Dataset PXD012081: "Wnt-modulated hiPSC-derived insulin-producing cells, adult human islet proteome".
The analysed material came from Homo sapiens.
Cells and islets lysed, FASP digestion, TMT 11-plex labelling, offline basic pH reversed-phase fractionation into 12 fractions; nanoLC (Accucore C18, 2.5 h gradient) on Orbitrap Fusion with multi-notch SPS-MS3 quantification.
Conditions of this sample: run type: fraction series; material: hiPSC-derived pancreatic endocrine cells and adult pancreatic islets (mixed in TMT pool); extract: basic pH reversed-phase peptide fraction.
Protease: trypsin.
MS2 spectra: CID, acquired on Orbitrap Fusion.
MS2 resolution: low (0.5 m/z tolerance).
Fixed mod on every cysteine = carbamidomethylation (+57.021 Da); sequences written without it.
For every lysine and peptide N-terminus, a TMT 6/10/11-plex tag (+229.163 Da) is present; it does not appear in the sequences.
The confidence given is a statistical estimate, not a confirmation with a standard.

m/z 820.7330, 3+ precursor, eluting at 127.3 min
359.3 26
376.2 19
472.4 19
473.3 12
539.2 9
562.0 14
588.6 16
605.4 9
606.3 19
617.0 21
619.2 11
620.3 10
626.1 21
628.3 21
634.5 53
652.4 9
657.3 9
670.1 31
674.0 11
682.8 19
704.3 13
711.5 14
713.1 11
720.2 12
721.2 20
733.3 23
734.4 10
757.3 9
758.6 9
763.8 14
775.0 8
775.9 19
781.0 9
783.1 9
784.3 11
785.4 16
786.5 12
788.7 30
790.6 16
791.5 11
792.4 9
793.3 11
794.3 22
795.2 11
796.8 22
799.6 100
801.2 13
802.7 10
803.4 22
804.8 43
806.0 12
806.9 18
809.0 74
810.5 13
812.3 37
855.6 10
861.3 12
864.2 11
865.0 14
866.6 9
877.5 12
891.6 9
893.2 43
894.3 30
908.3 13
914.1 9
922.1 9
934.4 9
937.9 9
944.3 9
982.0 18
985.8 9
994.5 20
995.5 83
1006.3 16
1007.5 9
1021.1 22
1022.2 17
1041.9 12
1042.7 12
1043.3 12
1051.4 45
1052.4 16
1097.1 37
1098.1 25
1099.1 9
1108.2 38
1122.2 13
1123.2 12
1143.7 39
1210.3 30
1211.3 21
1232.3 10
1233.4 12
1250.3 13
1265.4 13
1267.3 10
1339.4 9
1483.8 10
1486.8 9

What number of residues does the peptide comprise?
Its length is 19 residues.

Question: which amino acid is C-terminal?
That is arginine (R).

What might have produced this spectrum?
TCNVDYDIGATQCNFILAR
Posterior probability: 99%

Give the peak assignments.
619.2 [y5], 634.5 [b9++], 670.1 [b10++], 720.2 [b11++], 733.3 [y6], 734.4 [y6 iso1], 784.3 [b12++], 801.2 [b5-H2O], 812.3 [y14-H2O++], 864.2 [b13++], 893.2 [y7], 894.3 [y7 iso1], 1021.1 [y8], 1022.2 [y8 iso1], 1051.4 [b16++], 1097.1 [b7], 1098.1 [b7 iso1], 1108.2 [b17++], 1122.2 [y9], 1123.2 [y9 iso1], 1143.7 [b18++], 1210.3 [b8], 1211.3 [b8 iso1], 1250.3 [y11], 1267.3 [b9]

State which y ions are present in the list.
y5, y6, y7, y8, y9 and y11.

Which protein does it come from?
Adipocyte enhancer-binding protein 1 (AEBP1, Q8IUX7), residues 966 to 984.